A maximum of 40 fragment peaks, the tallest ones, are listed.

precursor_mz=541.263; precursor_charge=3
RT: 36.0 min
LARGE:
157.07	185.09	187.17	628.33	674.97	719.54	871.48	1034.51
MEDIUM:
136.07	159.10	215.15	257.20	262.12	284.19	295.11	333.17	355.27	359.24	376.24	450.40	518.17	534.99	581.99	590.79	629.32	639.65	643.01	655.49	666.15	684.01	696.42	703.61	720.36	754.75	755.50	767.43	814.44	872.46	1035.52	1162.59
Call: LAAGFGAYGWSGEAHK (very strong)
Modified residues: none
Chemical formula: C75H104N20O21
Calculated monoisotopic mass: 1620.7685 Da
Matched intensity: 70%
Backbone bonds with an ion: 11 of 15
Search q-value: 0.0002
Source protein: Beta-lactamase domain protein (Ccel_0321, B8I5P1)
Species: Ruminiclostridium cellulolyticum
Measured neutral mass: 1620.767 Da
Order not fixed by the main ion series: G6-A7, S11-E13, H15-K16
Labelled peaks:
| m/z | ion |
|---|---|
| 674.97 | y13-18^2+ |
| 157.07 | a2 or b4^2+ |
| 871.48 | y8 |
| 185.09 | b2 |
| 719.54 | y14^2+ |
| 1034.51 | y9 |
| 628.33 | y6 |
| 581.99 | y11^2+ |
| 136.07 | immonium Y |
| 684.01 | y13^2+ |
| 872.46 | y8 13C |
| 1162.59 | y11 |
| 518.17 | y9^2+ |
| 284.19 | y2 |
| 1035.52 | y9 13C |
| 655.49 | y12^2+ |
| 814.44 | y7 |
| 376.24 | b8^2+ |
| 159.10 | immonium W |
| 629.32 | y6 13C |
| 754.75 | y15^2+ |
| 355.27 | y3 |

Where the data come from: The sample: organism: Ruminiclostridium cellulolyticum + Desulfovibrio vulgaris + Methanospirillum hungatei + Methanosaeta concilii; strain: H10 + Hildenborough + JF-1 + GP6; material: cells (quad-culture cell pellet); medium: modified VM medium with 10 g/L cellulose. Protein cleavage by trypsin. Acquired on LTQ Orbitrap Elite with HCD. MS2 resolution: low (0.5 m/z tolerance).